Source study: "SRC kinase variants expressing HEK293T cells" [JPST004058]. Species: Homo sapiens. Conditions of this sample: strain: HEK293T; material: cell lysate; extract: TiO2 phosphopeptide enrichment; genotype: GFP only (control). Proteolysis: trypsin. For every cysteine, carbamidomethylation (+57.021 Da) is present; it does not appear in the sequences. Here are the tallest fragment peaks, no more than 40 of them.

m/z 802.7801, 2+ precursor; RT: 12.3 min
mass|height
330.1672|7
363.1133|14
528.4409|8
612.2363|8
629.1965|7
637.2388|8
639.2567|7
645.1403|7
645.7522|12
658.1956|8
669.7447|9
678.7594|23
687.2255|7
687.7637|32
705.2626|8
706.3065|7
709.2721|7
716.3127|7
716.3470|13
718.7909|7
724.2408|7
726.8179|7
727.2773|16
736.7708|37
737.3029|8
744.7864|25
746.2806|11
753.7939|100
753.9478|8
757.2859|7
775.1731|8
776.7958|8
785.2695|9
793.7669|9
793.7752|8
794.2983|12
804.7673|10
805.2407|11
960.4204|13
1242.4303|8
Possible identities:
1) ESLKEEDES[Phospho]DDDN | 99%
Mods: phosphorylation on S9
Monoisotopic mass: 1603.5411 Da
Mass error: +2.9 ppm
Explained intensity: 42%
Backbone bonds with an ion: 4 of 12
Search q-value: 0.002
From protein: Proteasome subunit alpha type-3 (PSMA3, P25788)
Protein's organism: Homo sapiens
Peptide ends: one end was not made by the enzyme
Fragment assignments: 753.7939 (p-H3PO4++) | 687.7637 (b12-H3PO4++) | 363.1133 (y3) | 716.3470 (b6) | 960.4204 (b8) | 645.7522 (y11-H3PO4++) | 793.7752 (p-H2O++) | 1242.4303 (b10) | 629.1965 (y10-H2O++) | 330.1672 (b3) | 645.1403 (y5)